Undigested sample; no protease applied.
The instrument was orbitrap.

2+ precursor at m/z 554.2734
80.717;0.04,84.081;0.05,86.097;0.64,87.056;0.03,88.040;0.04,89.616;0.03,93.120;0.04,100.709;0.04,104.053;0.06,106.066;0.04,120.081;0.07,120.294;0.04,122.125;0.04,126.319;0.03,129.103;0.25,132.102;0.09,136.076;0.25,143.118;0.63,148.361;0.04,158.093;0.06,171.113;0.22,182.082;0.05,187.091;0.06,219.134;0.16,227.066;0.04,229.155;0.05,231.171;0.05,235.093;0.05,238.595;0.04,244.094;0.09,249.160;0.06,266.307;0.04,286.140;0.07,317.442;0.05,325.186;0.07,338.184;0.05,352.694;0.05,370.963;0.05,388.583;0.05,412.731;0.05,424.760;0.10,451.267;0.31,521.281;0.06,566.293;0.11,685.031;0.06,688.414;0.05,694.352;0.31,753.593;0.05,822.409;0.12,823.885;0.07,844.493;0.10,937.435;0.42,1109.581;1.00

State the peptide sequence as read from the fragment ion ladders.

Precursor m/z 554.2734, charge 2+, neutral mass 1106.532 Da.

With water plus a proton (19.018) as the starting point, the y ladder from the C-terminus reads:
y1 182.082: +163.064 = Y
y2 338.184: +156.102 = R
y3 451.267: +113.083 = L/I
y4 566.293: +115.026 = D
y5 694.352: +128.059 = Q
y6 822.409: +128.057 = Q
y7 937.435: +115.026 = D
Remaining mass between the last y ion and MH+: 170.10 = a gap that could be A + V, or G + L/I

b ladder, starting at 1.007 for a proton, read from the N-terminus:
b2 171.113: +170.106 = a gap that could be A + V, or G + L/I
b3 286.140: +115.027 = D

Partial sequence: {170.106}DQQDLRY. L = Leu or Ile.

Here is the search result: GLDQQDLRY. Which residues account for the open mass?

- GL: calculated 170.106, observed 170.106
The whole peptide comes to 1106.536 Da, against 1106.532 measured.

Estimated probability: 99%
Assigned peaks:
ion	m/z
y1	182.082
y2	338.184
y3	451.267
y4	566.293
y5	694.352
y6	822.409
y7	937.435
b2	171.113
b3	286.140
a2	143.118
DQ internal	244.094
L/I immonium	86.097
D immonium	88.040
Y immonium	136.076